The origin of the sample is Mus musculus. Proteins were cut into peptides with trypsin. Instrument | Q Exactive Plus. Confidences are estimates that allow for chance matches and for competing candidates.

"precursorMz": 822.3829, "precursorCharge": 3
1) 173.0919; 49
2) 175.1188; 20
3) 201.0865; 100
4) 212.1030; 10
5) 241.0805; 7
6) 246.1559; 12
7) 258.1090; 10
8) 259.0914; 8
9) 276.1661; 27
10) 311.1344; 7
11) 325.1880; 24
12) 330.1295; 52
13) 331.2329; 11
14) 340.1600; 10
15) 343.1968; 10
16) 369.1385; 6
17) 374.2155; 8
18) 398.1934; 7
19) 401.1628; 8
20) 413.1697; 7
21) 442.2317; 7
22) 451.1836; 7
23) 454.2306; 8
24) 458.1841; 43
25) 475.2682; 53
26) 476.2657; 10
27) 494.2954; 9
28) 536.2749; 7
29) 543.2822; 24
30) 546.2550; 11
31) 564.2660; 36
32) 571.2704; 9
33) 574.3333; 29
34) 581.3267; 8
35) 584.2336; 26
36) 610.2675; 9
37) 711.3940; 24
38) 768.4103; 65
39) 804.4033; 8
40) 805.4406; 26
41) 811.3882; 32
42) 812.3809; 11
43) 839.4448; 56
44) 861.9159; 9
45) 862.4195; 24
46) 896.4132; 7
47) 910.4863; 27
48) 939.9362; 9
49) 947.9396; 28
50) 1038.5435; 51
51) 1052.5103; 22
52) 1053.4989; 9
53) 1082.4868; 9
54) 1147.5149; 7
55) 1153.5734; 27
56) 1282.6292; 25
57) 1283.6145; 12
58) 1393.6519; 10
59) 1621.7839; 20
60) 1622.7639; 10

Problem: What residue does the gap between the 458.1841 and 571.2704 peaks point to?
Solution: The two peaks differ by 113.0863; this matches leucine or isoleucine (L/I), residue mass 113.0841.

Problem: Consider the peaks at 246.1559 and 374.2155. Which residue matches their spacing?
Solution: The residue mass of glutamine (Q) is 128.0586, which matches the gap of 128.0596.

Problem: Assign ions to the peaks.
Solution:
m/z 175.1188: y1+
m/z 246.1559: y2+
m/z 374.2155: y3+
m/z 475.2682: y4+
m/z 574.3333: y5+
m/z 711.3940: y6+
m/z 768.4103: y7+
m/z 839.4448: y8+
m/z 910.4863: y9+
m/z 1038.5435: y10+
m/z 1153.5734: y11+
m/z 1282.6292: y12+
m/z 1621.7839: y15+
m/z 811.3882: y15++
m/z 861.9159: y16++
m/z 947.9396: y18++
m/z 201.0865: b2+
m/z 330.1295: b3+
m/z 401.1628: b4+
m/z 458.1841: b5+
m/z 571.2704: b6+
m/z 1393.6519: y13-NH3+
m/z 173.0919: a2+
m/z 212.1030: int. PN
m/z 241.0805: int. EE-H2O
m/z 258.1090: int. QE
m/z 259.0914: int. EE
m/z 340.1600: int. PNQ
m/z 584.2336: int. PNQED

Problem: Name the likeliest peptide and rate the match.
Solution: AEEAGIGDTPNQEDQAAGHVTQAR (prob. 0.99)